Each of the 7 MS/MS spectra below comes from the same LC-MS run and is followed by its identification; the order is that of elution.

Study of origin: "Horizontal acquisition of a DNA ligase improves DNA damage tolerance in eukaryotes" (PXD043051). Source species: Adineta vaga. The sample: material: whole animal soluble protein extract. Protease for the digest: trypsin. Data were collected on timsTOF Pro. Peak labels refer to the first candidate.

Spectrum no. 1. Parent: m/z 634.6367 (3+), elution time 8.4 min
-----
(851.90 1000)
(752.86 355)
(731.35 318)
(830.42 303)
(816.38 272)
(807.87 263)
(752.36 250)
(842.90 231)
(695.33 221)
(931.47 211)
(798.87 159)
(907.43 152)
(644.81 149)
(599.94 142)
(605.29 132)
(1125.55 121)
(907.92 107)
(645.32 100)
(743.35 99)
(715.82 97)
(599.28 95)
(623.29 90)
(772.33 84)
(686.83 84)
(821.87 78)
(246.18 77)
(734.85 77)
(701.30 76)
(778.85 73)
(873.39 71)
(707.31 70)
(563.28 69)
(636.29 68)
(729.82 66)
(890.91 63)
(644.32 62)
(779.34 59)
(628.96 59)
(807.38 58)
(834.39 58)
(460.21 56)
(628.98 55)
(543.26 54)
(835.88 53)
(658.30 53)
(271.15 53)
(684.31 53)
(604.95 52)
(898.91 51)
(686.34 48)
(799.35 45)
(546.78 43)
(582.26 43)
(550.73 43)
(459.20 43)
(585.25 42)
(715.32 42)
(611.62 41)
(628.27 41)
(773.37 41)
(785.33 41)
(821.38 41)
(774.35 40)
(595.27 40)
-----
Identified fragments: 246.18 is y2, 271.15 is b3, 459.20 is TYGH internal, 563.28 is y10++, 628.96 is prec-NH3+++, 636.29 is y11-NH3++, 644.32 is y5, 644.81 is y11++, 686.34 is y12-H2O++, 695.33 is y12++, 731.35 is y6, 743.35 is y13-H2O++, 752.36 is y13++, 752.86 is y13++ isotope, 807.38 is y14-H2O++, 807.87 is y14-NH3++, 816.38 is y14++, 830.42 is y7, 834.39 is b8, 842.90 is y15-H2O++, 851.90 is y15++, 907.43 is y16-NH3++, 931.47 is y8, 1125.55 is y10
Sequence: AQAQNTYGHTVSTC(+57.02)HVK
ID confidence: almost certain
Chemical formula: C79H124N26O27S
Explained intensity: 63%
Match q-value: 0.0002
Measured neutral mass: 1900.888 Da

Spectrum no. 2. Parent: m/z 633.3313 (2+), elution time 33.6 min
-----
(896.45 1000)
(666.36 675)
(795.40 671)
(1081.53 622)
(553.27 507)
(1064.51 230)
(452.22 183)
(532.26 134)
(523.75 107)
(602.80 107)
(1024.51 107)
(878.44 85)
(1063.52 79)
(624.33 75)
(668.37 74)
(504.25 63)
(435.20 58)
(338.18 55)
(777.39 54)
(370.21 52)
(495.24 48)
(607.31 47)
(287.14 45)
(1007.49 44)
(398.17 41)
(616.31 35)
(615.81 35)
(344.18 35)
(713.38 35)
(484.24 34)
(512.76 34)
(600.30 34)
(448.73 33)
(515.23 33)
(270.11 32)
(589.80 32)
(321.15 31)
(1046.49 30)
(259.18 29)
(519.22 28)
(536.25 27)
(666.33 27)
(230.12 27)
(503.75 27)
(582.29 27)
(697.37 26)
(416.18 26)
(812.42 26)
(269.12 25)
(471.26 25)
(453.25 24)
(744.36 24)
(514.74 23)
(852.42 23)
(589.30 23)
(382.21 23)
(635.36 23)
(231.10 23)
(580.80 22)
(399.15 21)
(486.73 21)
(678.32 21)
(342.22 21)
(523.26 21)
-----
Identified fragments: 231.10 is TE internal, 269.12 is GQT-H2O internal, 287.14 is GQT internal, 321.15 is y2-NH3, 338.18 is y2, 342.22 is a4, 344.18 is TEI internal, 370.21 is b4, 416.18 is GQTE internal, 435.20 is y3-NH3, 448.73 is y7++, 452.22 is y3, 453.25 is b5-H2O, 471.26 is b5, 503.75 is y8-H2O++, 512.76 is y8++, 532.26 is y9-H2O++, 536.25 is y4-NH3, 553.27 is y4, 582.29 is b6-H2O, 589.30 is y10-NH3++, 589.80 is y10-NH3++ isotope, 600.30 is b6, 624.33 is prec-H2O++, 666.36 is y5, 713.38 is b7, 777.39 is y6-H2O, 795.40 is y6, 878.44 is y7-H2O, 896.45 is y7, 1007.49 is y8-NH3, 1024.51 is y8, 1063.52 is y9-H2O, 1064.51 is y9-NH3, 1081.53 is y9
Sequence: ALGQTEITNYR
ID confidence: almost certain
Chemical formula: C54H88N16O19
Explained intensity: 83%
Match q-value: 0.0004
Measured neutral mass: 1264.648 Da

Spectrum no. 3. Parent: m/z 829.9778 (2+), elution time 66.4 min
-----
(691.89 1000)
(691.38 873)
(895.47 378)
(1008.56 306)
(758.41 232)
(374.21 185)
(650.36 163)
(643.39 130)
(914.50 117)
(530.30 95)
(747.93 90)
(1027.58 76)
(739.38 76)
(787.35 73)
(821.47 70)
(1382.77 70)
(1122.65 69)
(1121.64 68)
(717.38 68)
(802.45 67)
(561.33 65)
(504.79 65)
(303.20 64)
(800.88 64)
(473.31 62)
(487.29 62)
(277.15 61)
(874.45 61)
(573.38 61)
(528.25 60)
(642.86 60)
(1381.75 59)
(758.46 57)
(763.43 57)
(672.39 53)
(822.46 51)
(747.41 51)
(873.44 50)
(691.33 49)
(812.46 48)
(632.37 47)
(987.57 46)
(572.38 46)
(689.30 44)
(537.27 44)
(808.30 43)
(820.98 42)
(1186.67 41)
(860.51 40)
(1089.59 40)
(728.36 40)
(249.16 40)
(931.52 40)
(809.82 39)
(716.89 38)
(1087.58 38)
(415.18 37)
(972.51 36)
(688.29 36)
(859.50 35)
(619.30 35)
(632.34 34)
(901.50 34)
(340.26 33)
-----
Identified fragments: 530.30 is b9++, 632.37 is b5, 642.86 is b11-H2O++, 716.89 is y12++, 747.93 is b13-H2O++, 820.98 is prec-H2O++, 821.47 is prec-NH3++, 914.50 is y8, 931.52 is b8, 1027.58 is y9, 1122.65 is y10-H2O
Sequence: LLEYLLGEKDQIPK
ID confidence: highly likely
Chemical formula: C77H127N17O23
Explained intensity: 12%
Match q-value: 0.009
Measured neutral mass: 1657.941 Da

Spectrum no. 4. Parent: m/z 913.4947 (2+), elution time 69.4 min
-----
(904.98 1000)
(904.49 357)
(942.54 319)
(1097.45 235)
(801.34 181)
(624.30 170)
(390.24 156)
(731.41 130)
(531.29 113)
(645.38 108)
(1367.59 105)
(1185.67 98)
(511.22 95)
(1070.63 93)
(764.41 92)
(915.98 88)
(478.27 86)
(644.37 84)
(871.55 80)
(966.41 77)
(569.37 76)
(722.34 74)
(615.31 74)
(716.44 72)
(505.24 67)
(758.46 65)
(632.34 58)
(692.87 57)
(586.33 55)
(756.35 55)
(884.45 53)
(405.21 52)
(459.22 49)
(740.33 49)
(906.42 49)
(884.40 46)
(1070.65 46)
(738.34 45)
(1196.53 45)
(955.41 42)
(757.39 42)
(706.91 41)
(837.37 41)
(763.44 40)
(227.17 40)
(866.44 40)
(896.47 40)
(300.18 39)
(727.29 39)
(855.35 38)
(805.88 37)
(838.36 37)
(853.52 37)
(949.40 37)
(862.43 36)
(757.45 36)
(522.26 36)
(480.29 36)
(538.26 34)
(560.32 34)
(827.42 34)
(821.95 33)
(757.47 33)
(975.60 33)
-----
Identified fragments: 511.22 is b5-NH3, 569.37 is y5, 624.30 is b6-NH3, 706.91 is y12++, 716.44 is y6, 738.34 is b7-H2O, 756.35 is b7, 764.41 is y13++, 866.44 is b8-H2O, 884.45 is b8, 904.49 is prec-H2O++, 904.98 is prec-NH3++, 942.54 is y8, 1070.63 is y9, 1185.67 is y10
Sequence: QGLDNLDKPEFPLAIR
ID confidence: highly likely
Chemical formula: C82H132N22O25
Explained intensity: 46%
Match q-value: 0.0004
Measured neutral mass: 1824.975 Da

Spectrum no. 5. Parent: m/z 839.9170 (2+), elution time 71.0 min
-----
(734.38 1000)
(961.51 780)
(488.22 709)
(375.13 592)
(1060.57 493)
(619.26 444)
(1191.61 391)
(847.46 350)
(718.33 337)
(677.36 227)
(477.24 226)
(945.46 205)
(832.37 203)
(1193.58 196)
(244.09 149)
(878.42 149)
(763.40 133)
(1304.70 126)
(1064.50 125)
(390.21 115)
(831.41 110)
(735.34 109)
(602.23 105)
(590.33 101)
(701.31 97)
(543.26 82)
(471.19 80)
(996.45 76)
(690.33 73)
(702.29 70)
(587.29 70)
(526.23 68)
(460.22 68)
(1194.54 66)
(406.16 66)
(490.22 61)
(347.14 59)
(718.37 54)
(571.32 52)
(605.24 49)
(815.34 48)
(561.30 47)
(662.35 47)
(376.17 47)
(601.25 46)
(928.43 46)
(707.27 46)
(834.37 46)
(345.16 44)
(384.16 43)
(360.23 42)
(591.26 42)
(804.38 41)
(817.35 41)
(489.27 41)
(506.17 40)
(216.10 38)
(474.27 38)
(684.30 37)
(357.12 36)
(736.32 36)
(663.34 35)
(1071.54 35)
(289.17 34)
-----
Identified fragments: 216.10 is a2, 244.09 is b2, 289.17 is y3, 345.16 is MVN internal, 347.14 is a3, 357.12 is b3-H2O, 375.13 is b3, 376.17 is MLM internal, 390.21 is y4, 460.22 is a4, 471.19 is b4-NH3, 477.24 is y5, 488.22 is b4, 590.33 is y6, 591.26 is a5, 601.25 is b5-H2O, 602.23 is b5-NH3, 619.26 is b5, 677.36 is y7, 690.33 is a6, 701.31 is b6-NH3, 718.33 is b6, 718.37 is y14++, 734.38 is y8, 815.34 is b7-NH3, 831.41 is prec-NH3++, 832.37 is b7, 847.46 is y9, 928.43 is b8-NH3, 945.46 is b8, 961.51 is y10, 1060.57 is y11, 1191.61 is y12, 1304.70 is y13
Sequence: NEMLMVNIGSLSTGGR
ID confidence: almost certain
Chemical formula: C68H119N21O24S2
Explained intensity: 79%
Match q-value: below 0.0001
Measured neutral mass: 1677.819 Da

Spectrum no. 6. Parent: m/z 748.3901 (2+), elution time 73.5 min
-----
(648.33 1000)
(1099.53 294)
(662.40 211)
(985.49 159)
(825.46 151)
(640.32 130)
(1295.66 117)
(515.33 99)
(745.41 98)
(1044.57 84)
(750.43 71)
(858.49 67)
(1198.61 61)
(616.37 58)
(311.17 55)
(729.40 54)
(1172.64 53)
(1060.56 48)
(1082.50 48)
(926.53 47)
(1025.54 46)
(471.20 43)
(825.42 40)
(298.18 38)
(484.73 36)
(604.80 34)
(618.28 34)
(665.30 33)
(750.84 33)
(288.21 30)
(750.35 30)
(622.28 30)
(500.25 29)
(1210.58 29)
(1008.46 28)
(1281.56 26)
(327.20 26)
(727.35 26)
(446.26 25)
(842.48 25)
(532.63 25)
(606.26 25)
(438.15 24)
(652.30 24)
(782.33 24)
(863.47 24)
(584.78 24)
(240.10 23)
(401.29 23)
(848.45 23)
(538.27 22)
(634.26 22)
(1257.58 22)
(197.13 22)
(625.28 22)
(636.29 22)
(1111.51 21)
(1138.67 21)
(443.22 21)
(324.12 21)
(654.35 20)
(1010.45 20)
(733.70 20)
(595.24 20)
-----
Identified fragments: 197.13 is PV internal, 288.21 is y2, 298.18 is b3, 311.17 is PVN internal, 401.29 is y3, 438.15 is NC(+57.02)Y internal, 471.20 is PVNC(+57.02) internal, 484.73 is y7-NH3++, 515.33 is y4, 634.26 is PVNC(+57.02)Y internal, 648.33 is y10++, 662.40 is y5, 825.46 is y6, 985.49 is y7, 1082.50 is y8-NH3, 1099.53 is y8, 1198.61 is y9, 1295.66 is y10
Sequence: SLPVNC(+57.02)YFNIIR
ID confidence: almost certain
Chemical formula: C68H106N18O18S
Explained intensity: 60%
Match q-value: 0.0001
Measured neutral mass: 1494.766 Da

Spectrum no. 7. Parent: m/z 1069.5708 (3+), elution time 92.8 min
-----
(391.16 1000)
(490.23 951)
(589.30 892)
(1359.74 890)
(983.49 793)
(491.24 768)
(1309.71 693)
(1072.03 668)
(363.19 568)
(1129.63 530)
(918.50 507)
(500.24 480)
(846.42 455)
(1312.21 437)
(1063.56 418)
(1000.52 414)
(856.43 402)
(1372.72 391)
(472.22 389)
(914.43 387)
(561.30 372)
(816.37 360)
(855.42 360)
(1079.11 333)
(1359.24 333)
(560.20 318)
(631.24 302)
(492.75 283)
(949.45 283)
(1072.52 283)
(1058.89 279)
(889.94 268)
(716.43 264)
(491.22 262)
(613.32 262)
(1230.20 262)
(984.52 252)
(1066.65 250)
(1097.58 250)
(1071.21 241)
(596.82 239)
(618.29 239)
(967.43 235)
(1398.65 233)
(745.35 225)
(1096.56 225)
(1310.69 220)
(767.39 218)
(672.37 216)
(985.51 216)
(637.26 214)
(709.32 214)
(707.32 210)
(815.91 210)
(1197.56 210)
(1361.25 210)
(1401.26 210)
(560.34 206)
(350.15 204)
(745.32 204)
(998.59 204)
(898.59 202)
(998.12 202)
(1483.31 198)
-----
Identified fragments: 363.19 is y3, 391.16 is b3, 472.22 is b4-H2O, 490.23 is b4, 500.24 is y4, 589.30 is b5, 596.82 is y10-NH3++, 613.32 is y5, 767.39 is b13-H2O++, 855.42 is y7, 949.45 is b8, 1063.56 is prec-H2O+++, 1079.11 is y18++, 1129.63 is y19++, 1309.71 is y22++, 1359.24 is y23++, 1359.74 is y23++ isotope, 1372.72 is y11
Sequence: ENFVVC(+57.02)SITYKPLIVAYLIKNQLHSEK
ID confidence: highly likely
Chemical formula: C148H236N36O41S
Explained intensity: 40%
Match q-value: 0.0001
Measured neutral mass: 3205.691 Da